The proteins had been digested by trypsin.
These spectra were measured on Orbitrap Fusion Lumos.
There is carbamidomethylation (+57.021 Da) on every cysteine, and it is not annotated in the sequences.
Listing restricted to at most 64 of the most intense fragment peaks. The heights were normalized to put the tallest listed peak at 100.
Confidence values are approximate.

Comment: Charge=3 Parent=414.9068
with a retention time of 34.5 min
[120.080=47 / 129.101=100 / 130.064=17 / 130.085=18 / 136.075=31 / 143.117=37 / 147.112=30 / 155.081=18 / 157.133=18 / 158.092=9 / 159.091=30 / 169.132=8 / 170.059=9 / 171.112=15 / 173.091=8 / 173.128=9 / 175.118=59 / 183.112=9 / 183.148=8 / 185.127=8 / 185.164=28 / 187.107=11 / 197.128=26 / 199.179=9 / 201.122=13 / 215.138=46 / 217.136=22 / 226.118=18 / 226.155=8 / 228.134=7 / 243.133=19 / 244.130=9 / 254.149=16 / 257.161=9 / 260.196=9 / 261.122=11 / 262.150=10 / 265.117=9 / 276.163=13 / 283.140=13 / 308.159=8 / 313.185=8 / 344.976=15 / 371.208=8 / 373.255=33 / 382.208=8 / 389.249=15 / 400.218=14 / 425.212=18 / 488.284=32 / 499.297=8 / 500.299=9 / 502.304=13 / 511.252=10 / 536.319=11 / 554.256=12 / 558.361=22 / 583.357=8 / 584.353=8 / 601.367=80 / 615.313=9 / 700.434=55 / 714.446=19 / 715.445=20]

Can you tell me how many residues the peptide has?
It contains 11 residues.

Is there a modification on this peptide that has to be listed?
Nope.

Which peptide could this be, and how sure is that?
LEGDKVIDVVR (99%)

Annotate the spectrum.
y(5): 601.37
y(1): 175.12
y(6): 700.43
a(2): 215.14
y(3): 373.26
y(4): 488.28
b(2): 243.13
int(GDKV): 400.22
y(2)-NH3: 257.16
y(1)-NH3: 158.09
y(5)-H2O: 583.36

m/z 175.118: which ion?
For m/z 175.118, the assignment is y(1): the last residue (R), charge 1+.

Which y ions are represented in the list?
y1, y3, y4, y5 and y6.

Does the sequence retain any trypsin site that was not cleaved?
No cut occurred after K5, so the count is 1.

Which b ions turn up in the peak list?
b2.